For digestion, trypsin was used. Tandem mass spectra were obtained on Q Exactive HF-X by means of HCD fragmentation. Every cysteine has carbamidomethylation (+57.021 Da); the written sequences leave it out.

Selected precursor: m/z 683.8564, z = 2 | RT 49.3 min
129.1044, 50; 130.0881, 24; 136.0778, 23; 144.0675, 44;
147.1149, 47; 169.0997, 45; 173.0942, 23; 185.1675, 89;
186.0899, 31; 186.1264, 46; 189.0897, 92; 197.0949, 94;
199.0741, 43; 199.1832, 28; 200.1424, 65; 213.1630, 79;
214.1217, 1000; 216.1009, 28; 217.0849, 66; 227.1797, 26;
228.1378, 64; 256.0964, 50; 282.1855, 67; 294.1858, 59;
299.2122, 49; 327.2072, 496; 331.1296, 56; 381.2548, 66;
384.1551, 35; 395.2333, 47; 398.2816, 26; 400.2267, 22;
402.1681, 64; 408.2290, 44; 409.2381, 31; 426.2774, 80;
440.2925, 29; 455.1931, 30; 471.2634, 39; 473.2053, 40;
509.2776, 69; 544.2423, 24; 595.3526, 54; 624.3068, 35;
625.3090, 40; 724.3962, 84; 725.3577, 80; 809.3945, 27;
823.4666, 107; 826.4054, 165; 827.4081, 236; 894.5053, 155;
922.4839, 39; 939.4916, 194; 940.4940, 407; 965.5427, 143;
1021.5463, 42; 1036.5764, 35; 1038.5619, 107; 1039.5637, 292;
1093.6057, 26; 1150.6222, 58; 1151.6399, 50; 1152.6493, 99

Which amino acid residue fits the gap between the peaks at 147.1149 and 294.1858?
Taking the difference yields 147.0709, in agreement with phenylalanine (F), residue mass 147.0684.

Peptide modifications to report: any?
No, there is none to report.

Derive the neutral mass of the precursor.
1365.698 Da. Working: subtract the proton mass 1.00728 from the m/z, then multiply by 2.

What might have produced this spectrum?
DTGGAAAVESLTFK
Probability correct: 0.99

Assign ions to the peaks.
894.51 y8; 965.54 y9; 823.47 y7; 189.09 a2; 724.40 y6; 217.08 b2; 402.17 b5; 294.19 y2; 1150.62 y12; 331.13 b4; 595.35 y5; 256.10 b3-H2O; 129.10 y1-H2O; 395.23 y3; 147.11 y1; 199.07 b2-H2O; 473.21 b6; 384.16 b5-H2O; 1036.58 y10; 186.09 int(GGA); 455.19 b6-H2O; 216.10 int(TGG); 1093.61 y11; 130.09 y1-NH3; 544.24 b7
Likely interfering peptide: VNIVLTTDTNFK, 2+, precursor 682.89. Ions: 214.12 b2; 327.21 b3; 408.23 y3; 426.28 b4; 509.28 y4; 624.31 y5; 725.36 y6; 826.41 y7; 939.49 y8; 1038.56 y9; 1151.64 y10